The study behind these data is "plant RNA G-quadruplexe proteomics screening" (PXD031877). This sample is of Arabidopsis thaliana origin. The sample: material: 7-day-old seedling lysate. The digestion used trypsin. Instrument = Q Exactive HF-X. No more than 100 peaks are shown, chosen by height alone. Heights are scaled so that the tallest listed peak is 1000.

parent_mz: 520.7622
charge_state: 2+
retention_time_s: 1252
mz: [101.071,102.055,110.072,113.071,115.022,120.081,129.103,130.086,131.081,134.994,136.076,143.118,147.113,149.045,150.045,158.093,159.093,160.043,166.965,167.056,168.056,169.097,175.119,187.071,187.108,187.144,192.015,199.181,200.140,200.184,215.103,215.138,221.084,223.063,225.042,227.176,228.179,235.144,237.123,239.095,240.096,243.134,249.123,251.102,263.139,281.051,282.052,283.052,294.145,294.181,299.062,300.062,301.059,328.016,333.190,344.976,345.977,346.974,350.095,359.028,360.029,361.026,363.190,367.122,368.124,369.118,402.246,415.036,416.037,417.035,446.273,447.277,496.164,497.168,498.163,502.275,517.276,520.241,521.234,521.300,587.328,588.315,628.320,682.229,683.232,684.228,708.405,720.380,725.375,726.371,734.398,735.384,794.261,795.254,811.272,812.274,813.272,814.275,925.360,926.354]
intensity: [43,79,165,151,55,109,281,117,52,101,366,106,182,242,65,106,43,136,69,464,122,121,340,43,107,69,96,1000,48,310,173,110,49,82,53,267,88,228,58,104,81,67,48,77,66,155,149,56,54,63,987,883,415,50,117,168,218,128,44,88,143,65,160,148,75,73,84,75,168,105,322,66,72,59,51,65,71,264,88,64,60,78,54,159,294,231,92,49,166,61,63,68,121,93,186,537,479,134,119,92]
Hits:
1. VDTPASHWK (90%)
Mods: none | Monoisotopic mass: 1039.5087 Da | Error: +1.1 ppm | Share of listed intensity explained: 10% | Cleavages seen: 5 of 8 | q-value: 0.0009 | Protein match: Probable pectate lyase 1 (At1g04680, Q940Q1) | Position in protein: 361-369 | Protein's organism: Arabidopsis thaliana | Residues whose order the peaks leave open: V1-D2, A5-H7
Identified fragments: 129.10: y1-H2O, 147.11: y1, 215.10: b2, 725.38: y6, 110.07: H immonium, 363.19: y6²⁺, 130.09: y1-NH3, 333.19: y2, 187.11: a2, 726.37: y6 iso1, 628.32: y5, 159.09: W immonium